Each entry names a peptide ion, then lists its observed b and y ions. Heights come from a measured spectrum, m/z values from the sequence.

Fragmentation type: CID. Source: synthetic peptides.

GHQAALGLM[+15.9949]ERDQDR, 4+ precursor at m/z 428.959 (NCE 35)
162.077	1	b3^2
175.119	1	y1
195.088	1	b2
209.606	1	y3^2
230.449	1	y5^3
233.114	6	b5^2
267.119	6	y4^2
273.463	1	y6^3
289.656	17	b6^2
290.146	17	y2
318.167	4	b7^2
322.475	1	y7^3
360.170	7	y8^3
374.709	8	b8^2
379.177	28	y9^3
394.183	4	b4
394.201	4	b11^3
416.872	37	y10^3
432.544	1	b12^3
440.551	1	y11^3
448.226	3	b9^2
464.230	1	y12^3
465.220	17	b5
475.230	1	b13^3
483.209	14	y7^2
506.916	1	y13^3
513.572	3	b14^3
533.231	3	y4
539.751	13	y8^2
552.602	1	y14^3
568.262	100	y9^2
578.305	8	b6
590.798	1	b11^2
624.804	35	y10^2
635.326	2	b7
648.312	1	b12^2
660.322	1	y11^2
689.333	1	y5
712.341	1	b13^2
748.410	1	b8
769.854	1	b14^2
828.400	1	y14^2
895.445	1	b9

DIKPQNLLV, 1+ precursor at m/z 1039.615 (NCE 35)
357.213	1	b3
454.266	1	b4
458.297	1	y4
582.325	6	b5
586.356	1	y5
683.409	100	y6
696.367	4	b6
809.452	32	b7
811.504	27	y7
922.536	50	b8
924.588	69	y8

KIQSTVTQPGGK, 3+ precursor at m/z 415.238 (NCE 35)
131.081	1	y3^2
147.113	1	y1
179.608	6	y4^2
204.134	1	y2
229.142	1	b4^2
242.186	3	b2
243.637	2	y5^2
261.156	4	y3
279.666	8	b5^2
294.161	53	y6^2
329.200	31	b6^2
343.695	16	y7^2
358.208	67	y4
370.245	19	b3
379.724	26	b7^2
437.735	6	y9^2
443.753	32	b8^2
457.277	2	b4
486.267	20	y5
501.764	2	y10^2
520.790	2	b10^2
549.301	7	b11^2
558.306	40	y11^2
558.325	40	b5
587.315	100	y6
657.393	33	b6
686.383	13	y7
758.441	2	b7
787.431	1	y8
886.499	3	b8

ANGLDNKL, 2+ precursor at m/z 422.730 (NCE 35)
132.102	19	y1
186.087	30	b2
243.109	12	b3
245.137	1	y4^2
260.197	7	y2
301.679	1	y5^2
330.190	11	y6^2
356.193	21	b4
357.182	36	b7^2
374.240	35	y3
387.211	14	y7^2
471.220	21	b5
489.267	96	y4
585.263	3	b6
602.351	16	y5
659.372	100	y6
713.358	40	b7
773.415	5	y7